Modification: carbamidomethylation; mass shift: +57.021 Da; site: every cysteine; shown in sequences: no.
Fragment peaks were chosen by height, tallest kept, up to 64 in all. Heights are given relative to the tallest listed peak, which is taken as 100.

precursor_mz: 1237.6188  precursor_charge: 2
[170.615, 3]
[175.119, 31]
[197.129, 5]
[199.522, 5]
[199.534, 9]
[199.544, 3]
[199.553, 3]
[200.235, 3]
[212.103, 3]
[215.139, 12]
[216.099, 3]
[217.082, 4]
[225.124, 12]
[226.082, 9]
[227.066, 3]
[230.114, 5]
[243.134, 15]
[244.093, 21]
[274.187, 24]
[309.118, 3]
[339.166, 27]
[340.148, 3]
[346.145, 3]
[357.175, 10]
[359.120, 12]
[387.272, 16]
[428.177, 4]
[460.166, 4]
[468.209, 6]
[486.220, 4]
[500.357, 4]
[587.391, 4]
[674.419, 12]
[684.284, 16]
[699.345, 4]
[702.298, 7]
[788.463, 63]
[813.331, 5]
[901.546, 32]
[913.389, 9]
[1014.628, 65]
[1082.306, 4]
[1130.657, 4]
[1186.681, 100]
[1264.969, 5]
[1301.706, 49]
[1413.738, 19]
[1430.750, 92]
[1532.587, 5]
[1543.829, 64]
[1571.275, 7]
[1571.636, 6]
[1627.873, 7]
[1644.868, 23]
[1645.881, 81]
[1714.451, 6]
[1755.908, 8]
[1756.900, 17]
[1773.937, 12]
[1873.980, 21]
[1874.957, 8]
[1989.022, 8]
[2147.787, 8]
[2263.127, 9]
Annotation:
* 175.119 = y1+
* 274.187 = y2+
* 387.272 = y3+
* 500.357 = y4+
* 587.391 = y5+
* 674.419 = y6+
* 788.463 = y7+
* 901.546 = y8+
* 1014.628 = y9+
* 1186.681 = y11+
* 1301.706 = y12+
* 1430.750 = y13+
* 1543.829 = y14+
* 1644.868 = y15+
* 1873.980 = y17+
* 1989.022 = y18+
* 243.134 = b2+
* 357.175 = b3+
* 486.220 = b4+
* 702.298 = b6+
* 1413.738 = y13-NH3+
* 1627.873 = y15-NH3+
* 1755.908 = y16-NH3+
* 225.124 = b2-H2O+
* 339.166 = b3-H2O+
* 340.148 = b3-NH3+
* 468.209 = b4-H2O+
* 684.284 = b6-H2O+
* 813.331 = b7-NH3+
* 913.389 = b8-H2O+
* 215.139 = a2+
* 212.103 = int. TQ-H2O
* 216.099 = int. NE-CO
* 217.082 = int. DT
* 226.082 = int. NE-H2O
* 230.114 = int. TQ
* 244.093 = int. NE
* 359.120 = int. NED
* 460.166 = int. NEDT
What it could be:
* ELNEDTQTLEDGDLLNSSLIVR | 99%
Modified residues: none
Mass error: +1.9 ppm
Share of listed intensity explained: 79%
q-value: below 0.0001
Protein: NSFL1 cofactor p47 (G4VAK6)
Organism: Schistosoma mansoni
Order taken from the database: E1-L2, G12-D13

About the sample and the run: Organism: Schistosoma mansoni. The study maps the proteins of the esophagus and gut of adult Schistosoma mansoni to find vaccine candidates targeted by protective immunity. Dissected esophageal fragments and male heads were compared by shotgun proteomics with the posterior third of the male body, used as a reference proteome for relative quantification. The sample: material: esophageal fragment; time: adult, 45 days after mouse infection. Protease: trypsin.